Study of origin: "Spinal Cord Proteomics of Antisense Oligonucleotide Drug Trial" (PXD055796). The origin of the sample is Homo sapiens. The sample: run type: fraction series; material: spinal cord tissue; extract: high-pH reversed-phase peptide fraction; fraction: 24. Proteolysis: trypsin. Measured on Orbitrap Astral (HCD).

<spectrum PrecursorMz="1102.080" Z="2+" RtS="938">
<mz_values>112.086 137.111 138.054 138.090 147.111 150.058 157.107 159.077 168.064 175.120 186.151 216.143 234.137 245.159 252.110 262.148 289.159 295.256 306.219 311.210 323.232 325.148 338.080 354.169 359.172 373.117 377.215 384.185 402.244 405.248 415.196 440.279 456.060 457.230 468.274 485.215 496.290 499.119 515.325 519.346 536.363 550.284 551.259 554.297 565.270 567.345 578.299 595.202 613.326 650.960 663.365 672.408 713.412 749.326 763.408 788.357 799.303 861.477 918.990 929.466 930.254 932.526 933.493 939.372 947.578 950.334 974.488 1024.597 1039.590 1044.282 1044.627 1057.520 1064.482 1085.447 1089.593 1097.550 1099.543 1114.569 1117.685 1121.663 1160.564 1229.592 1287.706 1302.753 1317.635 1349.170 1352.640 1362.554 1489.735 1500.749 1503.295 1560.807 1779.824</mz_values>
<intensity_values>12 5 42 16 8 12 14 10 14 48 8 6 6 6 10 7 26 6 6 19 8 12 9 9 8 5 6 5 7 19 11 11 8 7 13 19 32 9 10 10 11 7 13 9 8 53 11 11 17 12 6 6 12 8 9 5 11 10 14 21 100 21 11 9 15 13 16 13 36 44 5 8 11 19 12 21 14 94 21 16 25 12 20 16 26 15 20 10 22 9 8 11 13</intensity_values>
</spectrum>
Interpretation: (tmtpro)-YVFFLDPC(cam)NLDLINR (confidence 99%)
Modified residues: a TMTpro tag on the N-terminus and carbamidomethylation on C8
Elemental formula: C96[13C]7H156N22[15N]2O27S
Theoretical neutral mass: 2202.1468 Da
Bonds covered: 10 of 14
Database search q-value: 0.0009
From protein: Choline transporter-like protein 1 (SLC44A1, Q8WWI5)
Species: Homo sapiens
Observed mass: 2202.145 Da
Matched peaks: 112.086 = imm R-NH3, 157.107 = y1-H2O, 175.120 = y1, 289.159 = y2, 373.117 = internal-DPC(cam), 402.244 = y3, 440.279 = a1, 468.274 = b1, 485.215 = internal-PC(cam)NL, 515.325 = y4, 567.345 = b2, 613.326 = y5-NH3, 861.477 = b4, 1089.593 = b6, 1097.550 = y9-NH3, 1114.569 = y9, 1229.592 = y10, 1489.735 = y12